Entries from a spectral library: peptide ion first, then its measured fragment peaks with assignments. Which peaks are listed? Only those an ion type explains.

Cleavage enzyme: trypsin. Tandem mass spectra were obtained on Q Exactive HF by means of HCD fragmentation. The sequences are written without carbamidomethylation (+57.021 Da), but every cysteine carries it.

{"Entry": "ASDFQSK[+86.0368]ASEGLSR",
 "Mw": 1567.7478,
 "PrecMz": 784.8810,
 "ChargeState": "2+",
 "ms2": [[175.119, 9.34, "y1"], [235.107, 13.65, "internal-DF-CO"], [256.093, 22.69, "b3-H2O"], [262.151, 20.08, "y2"], [263.103, 5.12, "internal-DF"], [274.103, 44.19, "b3"], [276.135, 14.93, "internal-FQ"], [350.134, 3.59, "internal-SDF"], [375.235, 4.74, "y3"], [391.160, 5.09, "internal-DFQ"], [393.177, 26.00, "a4"], [421.171, 15.22, "b4"], [430.227, 5.30, "internal-QSK[+86.0368]"], [432.256, 26.03, "y4"], [478.192, 4.99, "internal-SDFQ"], [531.220, 5.56, "b5-H2O"], [549.229, 8.60, "b5"], [561.299, 11.58, "y5"], [574.800, 4.19, "y10 2+"], [636.262, 5.57, "b6"], [648.332, 61.95, "y6"], [719.368, 80.15, "y7"], [832.385, 4.78, "b7-H2O"], [903.419, 4.08, "b8-H2O"], [933.501, 41.57, "y8"], [1002.517, 8.62, "y9-H2O"], [1020.531, 100.00, "y9"], [1130.575, 4.70, "y10-H2O"], [1148.592, 30.07, "y10"]]}
How sure: 90%

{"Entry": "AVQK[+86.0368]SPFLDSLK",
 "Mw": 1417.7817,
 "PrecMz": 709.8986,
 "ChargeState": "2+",
 "ms2": [[171.113, 29.66, "b2"], [173.128, 4.78, "internal-SL-CO"], [201.123, 2.83, "internal-SL"], [228.134, 5.78, "internal-VQ"], [260.197, 2.81, "y2"], [299.171, 27.69, "b3"], [302.170, 3.78, "internal-K[+86.0368]S"], [343.197, 12.93, "internal-QK[+86.0368]"], [347.229, 13.40, "y3"], [410.233, 3.62, "y7 2+"], [412.219, 3.15, "internal-QK[+86.0368]S-H2O"], [430.230, 5.33, "internal-QK[+86.0368]S"], [462.256, 17.70, "y4"], [473.239, 6.55, "internal-PFLD"], [485.308, 2.18, "a4"], [495.293, 2.05, "b4-H2O"], [513.302, 17.04, "b4"], [560.271, 4.02, "internal-PFLDS"], [575.337, 10.21, "y5"], [582.325, 5.67, "b5-H2O"], [600.334, 7.04, "b5"], [615.840, 40.62, "y10-H2O 2+"], [624.846, 13.79, "y10 2+"], [722.407, 4.99, "y6"], [819.460, 80.96, "y7"], [888.477, 3.12, "y8-H2O"], [906.492, 100.00, "y8"], [1102.605, 2.76, "y9-H2O"], [1120.623, 50.78, "y9"], [1231.657, 14.45, "y10-NH3"], [1248.681, 13.07, "y10"]]}
How sure: 90%